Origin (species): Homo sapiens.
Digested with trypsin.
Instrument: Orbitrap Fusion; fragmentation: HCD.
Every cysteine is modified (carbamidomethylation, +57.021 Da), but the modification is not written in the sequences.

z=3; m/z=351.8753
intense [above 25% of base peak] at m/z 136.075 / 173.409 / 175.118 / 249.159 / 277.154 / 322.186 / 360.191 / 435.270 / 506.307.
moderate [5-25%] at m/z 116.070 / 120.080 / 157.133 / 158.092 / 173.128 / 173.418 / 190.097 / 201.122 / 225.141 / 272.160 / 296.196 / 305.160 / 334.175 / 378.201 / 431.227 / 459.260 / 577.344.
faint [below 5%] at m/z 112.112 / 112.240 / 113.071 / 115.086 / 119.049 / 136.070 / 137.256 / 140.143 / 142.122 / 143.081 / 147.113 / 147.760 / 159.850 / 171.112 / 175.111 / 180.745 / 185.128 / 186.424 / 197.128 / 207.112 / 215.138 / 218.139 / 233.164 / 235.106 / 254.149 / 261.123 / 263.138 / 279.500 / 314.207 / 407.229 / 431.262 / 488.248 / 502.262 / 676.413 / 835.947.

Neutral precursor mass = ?
It is 1052.604 Da, since (m/z − 1.00728) × 3 gives that value.

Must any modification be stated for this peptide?
No modifications to list.

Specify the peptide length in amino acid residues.
Residues: 9.

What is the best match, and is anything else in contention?
YLTVAAIFR
P(correct): 99%

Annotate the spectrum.
175.118 y1 | 322.186 y2 | 435.270 y3 | 218.139 y3^2 | 506.307 y4 | 577.344 y5 | 676.413 y6 | 277.154 b2 | 378.201 b3 | 158.092 y1-17 | 305.160 y2-17 | 360.191 b3-18 | 459.260 b4-18 | 249.159 a2 | 115.086 internal AA-28 | 143.081 internal AA | 157.133 internal AI-28 | 171.112 internal VA | 173.128 internal TV-28 | 185.128 internal AI | 197.128 internal LT-18 | 201.122 internal TV | 215.138 internal LT | 254.149 internal TVA-18 | 272.160 internal TVA | 296.196 internal LTV-18 | 314.207 internal LTV | 120.080 immonium F | 136.075 immonium Y